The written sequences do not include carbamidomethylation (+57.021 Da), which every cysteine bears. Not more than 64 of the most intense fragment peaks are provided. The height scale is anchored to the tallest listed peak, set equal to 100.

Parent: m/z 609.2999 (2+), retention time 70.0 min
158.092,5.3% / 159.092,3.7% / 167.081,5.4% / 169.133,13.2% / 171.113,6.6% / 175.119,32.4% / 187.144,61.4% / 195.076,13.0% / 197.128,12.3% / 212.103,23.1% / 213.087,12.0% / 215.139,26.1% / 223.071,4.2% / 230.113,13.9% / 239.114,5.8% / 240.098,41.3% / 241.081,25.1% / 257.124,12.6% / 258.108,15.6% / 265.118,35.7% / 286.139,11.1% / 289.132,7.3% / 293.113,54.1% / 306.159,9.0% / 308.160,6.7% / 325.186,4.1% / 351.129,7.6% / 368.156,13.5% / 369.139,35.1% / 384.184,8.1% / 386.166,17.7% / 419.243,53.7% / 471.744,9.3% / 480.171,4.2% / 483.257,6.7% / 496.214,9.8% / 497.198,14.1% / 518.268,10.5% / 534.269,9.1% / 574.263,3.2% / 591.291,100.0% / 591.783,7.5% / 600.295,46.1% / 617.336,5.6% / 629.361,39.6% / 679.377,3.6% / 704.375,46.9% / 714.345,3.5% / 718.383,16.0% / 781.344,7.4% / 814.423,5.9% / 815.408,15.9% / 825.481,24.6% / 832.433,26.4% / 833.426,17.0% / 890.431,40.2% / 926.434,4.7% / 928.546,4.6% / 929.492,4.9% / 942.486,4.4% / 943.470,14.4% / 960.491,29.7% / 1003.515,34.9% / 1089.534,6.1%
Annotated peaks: 591.291 -> y5; 419.243 -> y3; 704.375 -> y6; 600.295 -> prec-18(2+); 240.098 -> b2-18; 369.139 -> b3-17; 175.119 -> y1; 960.491 -> y8; 832.433 -> y7; 241.081 -> b2-17; 386.166 -> b3; 815.408 -> y7-17; 258.108 -> b2; 943.470 -> y8-17; 497.198 -> b4-17; 230.113 -> a2; 368.156 -> b3-18; 257.124 -> int. QQ; 286.139 -> int. IGD; 496.214 -> b4-18; 471.744 -> y8-18(2+); 534.269 -> y4; 306.159 -> y2; 781.344 -> b7-18; 289.132 -> y2-17; 171.113 -> int. IG; 1089.534 -> y9; 814.423 -> y7-18; 158.092 -> y1-17; 942.486 -> y8-18; 574.263 -> y5-17
ID: QEQQIGDLMR
Conf.: 99%
Modifications: none
Calculated monoisotopic mass: 1216.5870 Da
Precursor error: -1.5 ppm
Intensity explained: 55%
Backbone bonds with an ion: 9 of 9
Protein match: Bordetella uptake gene family protein (SPO0186, Q5LWY4)
Protein positions: 311-320
Protein's organism: Ruegeria pomeroyi
Residues whose order the peaks leave open: none
Likely also present: TIIGDTVNAASR, 2+, precursor 609.33. Ions: 215.139 -> b2; 518.268 -> y5; 617.336 -> y6; 718.383 -> y7; 890.431 -> y9; 1003.515 -> y10

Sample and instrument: Species in the dataset: Alteromonas macleodii and Ruegeria pomeroyi DSS-3. Conditions of this sample: strain: DSS-3; material: cells; medium: acetate. Proteins were proteolysed with trypsin. Instrument of acquisition: Orbitrap Fusion.